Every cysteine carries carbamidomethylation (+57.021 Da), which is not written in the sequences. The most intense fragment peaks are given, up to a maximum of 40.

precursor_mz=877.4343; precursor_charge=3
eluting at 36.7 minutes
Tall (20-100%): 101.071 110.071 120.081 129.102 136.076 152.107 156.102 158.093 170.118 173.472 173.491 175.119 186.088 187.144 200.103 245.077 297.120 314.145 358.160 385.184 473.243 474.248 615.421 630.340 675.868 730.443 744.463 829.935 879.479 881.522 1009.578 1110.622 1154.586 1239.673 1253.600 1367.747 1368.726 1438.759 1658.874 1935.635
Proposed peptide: NAQAIEDMVGYAQETQHEK[+86.0368]ILR (confidence 0.90)
PTMs: hydroxyisobutyrylation on K19
Calculated monoisotopic mass: 2629.2806 Da
Precursor error: +0.2 ppm
Intensity explained: 60%
Bonds covered: 14 of 21
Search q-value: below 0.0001
Protein match: 26S proteasome non-ATPase regulatory subunit 1 (Psmd1, Q3TXS7)
Residues: 525-546
Organism: Mus musculus
Neutral mass: 2629.281 Da
Peak assignments:
y1	175.12
y4	615.42
y5	744.46
y6	881.52
y7	1009.58
y8	1110.62
y9	1239.67
y10	1367.75
y11	1438.76
y13	1658.87
y13^2	829.94
y14^2	879.48
b2	186.09
b3	314.15
b4	385.18
b3-NH3	297.12
a2	158.09
int. AQ	200.10
int. ED	245.08
int. IED	358.16
immonium Q	101.07
immonium H	110.07
immonium Y	136.08

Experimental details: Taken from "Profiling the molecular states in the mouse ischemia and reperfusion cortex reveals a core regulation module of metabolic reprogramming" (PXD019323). The sample is from Mus musculus. Protease: trypsin. Instrument used: Q Exactive Plus. Fragmentation used: HCD.